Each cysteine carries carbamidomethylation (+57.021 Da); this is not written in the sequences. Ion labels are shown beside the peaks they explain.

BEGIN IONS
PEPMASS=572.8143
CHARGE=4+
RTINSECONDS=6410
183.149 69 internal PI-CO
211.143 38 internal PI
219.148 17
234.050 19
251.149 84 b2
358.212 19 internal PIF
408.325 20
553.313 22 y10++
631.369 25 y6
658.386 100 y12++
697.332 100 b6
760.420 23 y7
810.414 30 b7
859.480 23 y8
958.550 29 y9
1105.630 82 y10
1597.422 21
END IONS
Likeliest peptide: LHPSDFIYPIFVVEGLEGKK (high)
PTMs: none
Formula: C110H166N24O29
Precursor error: +1.2 ppm
Matched intensity: 89%
Species: Bacillus subtilis
Observed mass: 2287.228 Da
Residues the ladder does not order: L1-H2, P3-F6, P9-I10, G15-K20

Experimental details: The study covers Escherichia coli and Bacillus subtilis subsp. subtilis 6051-HGW. Experimental condition: strain: ATCC 6051; material: cells; medium: Bacillus minimal medium with glucose; treatment: glucose-2-13C labeling; dose: 0% 13C2 glucose (natural abundance). Enzyme used for proteolysis: trypsin. Acquired on Q Exactive Plus with HCD.